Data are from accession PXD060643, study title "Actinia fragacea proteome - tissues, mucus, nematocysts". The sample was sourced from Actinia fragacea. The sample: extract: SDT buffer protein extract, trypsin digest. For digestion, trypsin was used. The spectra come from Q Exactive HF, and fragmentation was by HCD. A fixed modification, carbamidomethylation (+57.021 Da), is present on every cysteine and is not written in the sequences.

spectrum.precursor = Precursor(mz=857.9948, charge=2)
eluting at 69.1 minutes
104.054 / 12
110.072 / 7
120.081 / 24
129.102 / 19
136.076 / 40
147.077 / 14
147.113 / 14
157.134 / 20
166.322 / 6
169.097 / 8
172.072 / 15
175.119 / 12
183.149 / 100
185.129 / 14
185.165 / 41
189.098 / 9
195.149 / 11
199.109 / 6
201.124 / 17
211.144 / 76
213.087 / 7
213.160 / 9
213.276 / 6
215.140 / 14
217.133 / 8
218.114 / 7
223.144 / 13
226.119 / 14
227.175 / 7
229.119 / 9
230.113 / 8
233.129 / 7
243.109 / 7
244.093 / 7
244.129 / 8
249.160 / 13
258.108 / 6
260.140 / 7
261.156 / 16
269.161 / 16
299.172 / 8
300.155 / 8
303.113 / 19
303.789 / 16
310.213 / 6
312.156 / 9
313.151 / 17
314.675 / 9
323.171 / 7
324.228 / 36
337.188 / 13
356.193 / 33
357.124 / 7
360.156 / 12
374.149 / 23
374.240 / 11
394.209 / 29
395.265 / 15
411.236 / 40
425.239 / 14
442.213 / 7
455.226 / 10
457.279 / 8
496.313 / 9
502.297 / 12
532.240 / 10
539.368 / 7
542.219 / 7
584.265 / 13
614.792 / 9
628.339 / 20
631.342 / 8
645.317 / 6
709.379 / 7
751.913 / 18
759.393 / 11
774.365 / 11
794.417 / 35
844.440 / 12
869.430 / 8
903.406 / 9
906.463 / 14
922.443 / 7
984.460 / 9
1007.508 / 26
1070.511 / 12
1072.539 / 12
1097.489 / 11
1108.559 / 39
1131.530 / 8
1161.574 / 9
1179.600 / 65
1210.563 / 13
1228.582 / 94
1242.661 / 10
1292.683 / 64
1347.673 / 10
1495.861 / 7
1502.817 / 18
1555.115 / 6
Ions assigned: 147.113: y1, 261.156: y2, 374.240: y3, 502.297: y4, 631.342: y5, 759.393: y6, 906.463: y7, 1007.508: y8, 1108.559: y9, 1179.600: y10, 1292.683: y11, 1502.817: y13, 751.913: y13 2+, 213.160: b2, 310.213: b3, 129.102: y1-H2O, 244.129: y2-NH3, 1161.574: y10-H2O, 195.149: b2-H2O, 185.165: a2, 324.228: int PIL, 356.193: int QLN, 395.265: int PILA, 496.313: int PILAT, 120.081: immonium F
Ranking:
- LVPILATTFQEQLNK 99%
Error: +5.0 ppm
Explained intensity: 32%
Cleavages seen: 13 of 14
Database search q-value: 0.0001
Peptide ends: one end was not made by the enzyme